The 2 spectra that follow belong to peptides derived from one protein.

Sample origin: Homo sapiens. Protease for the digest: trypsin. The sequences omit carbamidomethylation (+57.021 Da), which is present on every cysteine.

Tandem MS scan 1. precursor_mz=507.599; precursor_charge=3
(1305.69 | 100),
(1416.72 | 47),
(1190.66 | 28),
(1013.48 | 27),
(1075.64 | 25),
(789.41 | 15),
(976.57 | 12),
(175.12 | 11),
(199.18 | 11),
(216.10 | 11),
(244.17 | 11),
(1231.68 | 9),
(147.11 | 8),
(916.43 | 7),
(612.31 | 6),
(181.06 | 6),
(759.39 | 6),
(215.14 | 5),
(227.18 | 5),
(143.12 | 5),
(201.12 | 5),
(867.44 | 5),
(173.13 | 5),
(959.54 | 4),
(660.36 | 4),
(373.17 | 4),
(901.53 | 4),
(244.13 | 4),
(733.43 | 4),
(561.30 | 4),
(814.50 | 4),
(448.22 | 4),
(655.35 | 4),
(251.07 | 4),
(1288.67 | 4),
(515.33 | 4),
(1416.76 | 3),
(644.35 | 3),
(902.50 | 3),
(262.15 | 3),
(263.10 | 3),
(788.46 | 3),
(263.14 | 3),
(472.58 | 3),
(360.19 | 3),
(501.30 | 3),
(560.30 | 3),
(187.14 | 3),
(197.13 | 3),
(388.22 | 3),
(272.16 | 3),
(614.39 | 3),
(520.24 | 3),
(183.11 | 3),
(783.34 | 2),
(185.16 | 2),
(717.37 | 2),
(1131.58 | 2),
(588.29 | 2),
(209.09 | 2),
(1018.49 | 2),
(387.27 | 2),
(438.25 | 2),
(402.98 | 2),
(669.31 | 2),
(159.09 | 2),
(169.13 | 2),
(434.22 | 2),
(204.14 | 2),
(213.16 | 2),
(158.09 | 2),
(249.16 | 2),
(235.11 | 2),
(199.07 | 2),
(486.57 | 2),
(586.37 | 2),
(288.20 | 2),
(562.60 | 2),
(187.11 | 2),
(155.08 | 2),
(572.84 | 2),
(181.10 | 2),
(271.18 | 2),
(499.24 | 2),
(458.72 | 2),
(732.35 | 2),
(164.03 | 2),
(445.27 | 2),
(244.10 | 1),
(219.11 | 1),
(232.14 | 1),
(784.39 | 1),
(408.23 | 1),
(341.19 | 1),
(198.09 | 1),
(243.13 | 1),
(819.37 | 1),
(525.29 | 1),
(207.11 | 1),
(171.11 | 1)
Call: SQDDVSRFAQVIR
Match confidence: firm
Interpreted peaks: 175.12 -> y1; 288.20 -> y2; 387.27 -> y3; 515.33 -> y4; 586.37 -> y5; 733.43 -> y6; 445.27 -> y7 2+; 976.57 -> y8; 1075.64 -> y9; 1190.66 -> y10; 1305.69 -> y11; 717.37 -> y12 2+; 216.10 -> b2; 158.09 -> y1-NH3; 271.18 -> y2-NH3; 959.54 -> y8-NH3; 1288.67 -> y11-NH3; 644.35 -> y11-H2O 2+; 1416.72 -> y12-NH3; 198.09 -> b2-H2O; 199.07 -> b2-NH3; 185.16 -> internal-VI-CO; 187.11 -> internal-VS; 213.16 -> internal-VI; 219.11 -> internal-FA
Probably co-isolated: LLEVLSGER (2+), giving 227.18 -> b2; 448.22 -> y4; 561.30 -> y5; 660.36 -> y6; 789.41 -> y7; 902.50 -> y8

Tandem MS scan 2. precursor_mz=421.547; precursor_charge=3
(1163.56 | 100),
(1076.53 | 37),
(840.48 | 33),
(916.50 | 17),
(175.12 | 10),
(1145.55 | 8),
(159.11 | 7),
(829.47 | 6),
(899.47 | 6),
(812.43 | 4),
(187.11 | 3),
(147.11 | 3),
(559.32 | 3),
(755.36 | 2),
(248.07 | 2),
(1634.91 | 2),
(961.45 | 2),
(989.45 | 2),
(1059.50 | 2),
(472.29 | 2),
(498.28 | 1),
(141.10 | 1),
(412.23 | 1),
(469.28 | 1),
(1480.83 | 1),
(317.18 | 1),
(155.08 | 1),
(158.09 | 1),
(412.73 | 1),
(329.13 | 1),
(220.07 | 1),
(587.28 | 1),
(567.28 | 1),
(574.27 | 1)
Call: VSCSGGRSPTVR
Match confidence: firm
Interpreted peaks: 175.12 -> y1; 472.29 -> y4; 559.32 -> y5; 829.47 -> y8; 916.50 -> y9; 1076.53 -> y10; 1163.56 -> y11; 187.11 -> b2; 989.45 -> b10; 158.09 -> y1-NH3; 812.43 -> y8-NH3; 899.47 -> y9-NH3; 1059.50 -> y10-NH3; 1145.55 -> y11-H2O; 329.13 -> b3-H2O; 159.11 -> a2; 961.45 -> a10; 220.07 -> internal-SC-CO; 248.07 -> internal-SC

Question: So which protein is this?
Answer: Collagen alpha-3(VI) chain (COL6A3, P12111).